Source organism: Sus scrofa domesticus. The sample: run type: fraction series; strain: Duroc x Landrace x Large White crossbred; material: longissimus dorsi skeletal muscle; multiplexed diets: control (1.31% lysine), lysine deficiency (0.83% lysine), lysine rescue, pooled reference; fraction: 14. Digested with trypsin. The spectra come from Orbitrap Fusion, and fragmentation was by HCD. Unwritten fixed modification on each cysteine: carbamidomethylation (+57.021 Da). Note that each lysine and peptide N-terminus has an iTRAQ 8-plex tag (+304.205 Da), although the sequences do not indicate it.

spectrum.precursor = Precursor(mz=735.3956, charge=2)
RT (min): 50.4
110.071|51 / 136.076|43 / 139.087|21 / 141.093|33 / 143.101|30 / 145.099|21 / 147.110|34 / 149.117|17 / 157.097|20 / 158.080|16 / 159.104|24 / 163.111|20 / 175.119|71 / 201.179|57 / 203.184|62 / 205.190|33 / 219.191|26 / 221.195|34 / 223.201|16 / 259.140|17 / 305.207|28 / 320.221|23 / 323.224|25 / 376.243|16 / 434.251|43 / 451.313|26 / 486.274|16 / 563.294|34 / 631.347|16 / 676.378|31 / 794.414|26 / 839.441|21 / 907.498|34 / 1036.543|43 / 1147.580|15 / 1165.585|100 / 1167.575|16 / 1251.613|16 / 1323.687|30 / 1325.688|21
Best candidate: EELYQNLTR
Probability correct: 99%
Calculated mass: 1468.7829 Da; Protein match: Spectrin alpha chain, non-erythrocytic 1 (SPTAN1, A0A0B8RZ36); Residues: 2407-2415; Precursor neutral mass: 1468.777 Da
Interpreted peaks:
m/z 175.119: y1
m/z 1036.543: y8
m/z 136.076: imm. Y
m/z 434.251: b1
m/z 563.294: b2
m/z 907.498: y7
m/z 676.378: b3
m/z 794.414: y6
m/z 839.441: b4
m/z 259.140: y2-NH3
m/z 631.347: y5
m/z 486.274: y4-NH3